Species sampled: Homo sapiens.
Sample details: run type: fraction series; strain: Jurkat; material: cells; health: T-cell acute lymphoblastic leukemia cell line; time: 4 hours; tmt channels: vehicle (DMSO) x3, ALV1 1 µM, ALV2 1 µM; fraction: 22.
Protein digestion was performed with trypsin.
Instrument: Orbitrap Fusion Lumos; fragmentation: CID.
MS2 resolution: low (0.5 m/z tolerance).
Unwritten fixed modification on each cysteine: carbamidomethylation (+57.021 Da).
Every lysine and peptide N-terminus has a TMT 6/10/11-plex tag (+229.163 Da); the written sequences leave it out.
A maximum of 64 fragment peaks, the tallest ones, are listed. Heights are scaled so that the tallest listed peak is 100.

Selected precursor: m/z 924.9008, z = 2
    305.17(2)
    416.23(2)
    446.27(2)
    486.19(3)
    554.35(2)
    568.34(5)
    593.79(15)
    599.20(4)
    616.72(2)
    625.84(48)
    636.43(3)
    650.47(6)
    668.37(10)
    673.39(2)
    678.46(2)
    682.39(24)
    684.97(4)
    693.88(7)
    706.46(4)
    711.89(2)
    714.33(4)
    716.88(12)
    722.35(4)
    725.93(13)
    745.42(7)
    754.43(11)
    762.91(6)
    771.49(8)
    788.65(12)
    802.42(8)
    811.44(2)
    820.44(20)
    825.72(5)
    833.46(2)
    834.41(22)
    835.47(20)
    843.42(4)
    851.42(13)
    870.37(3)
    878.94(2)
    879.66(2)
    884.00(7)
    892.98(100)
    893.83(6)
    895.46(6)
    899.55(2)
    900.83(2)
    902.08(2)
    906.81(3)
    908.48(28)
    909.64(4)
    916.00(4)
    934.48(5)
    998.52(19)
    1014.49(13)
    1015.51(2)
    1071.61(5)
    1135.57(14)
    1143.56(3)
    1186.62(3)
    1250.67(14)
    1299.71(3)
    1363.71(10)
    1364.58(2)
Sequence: SEM(+15.99)IEYHDISGCY
Assignment confidence: 0.99
Other possibilities: none found
Modifications: oxidation on M3
Elemental formula: C76[13C]4H118N17[15N]O28S2
Intensity explained: 46%
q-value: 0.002
Termini: one end was not made by the enzyme
Residues the ladder does not order: S1-E2, M3-I4
Peak annotations:
446.27,b2
486.19,y4
568.34,b7^2
599.20,y5
625.84,b8^2
682.39,b9^2
706.46,b4
714.33,y6
716.88,b10-H2O^2
725.93,b10^2
754.43,b11^2
834.41,b12^2
835.47,b5
851.42,y7
916.00,precursor-H2O^2
998.52,b6
1014.49,y8
1015.51,y8 isotope
1135.57,b7
1143.56,y9
1250.67,b8
1363.71,b9
1364.58,b9 isotope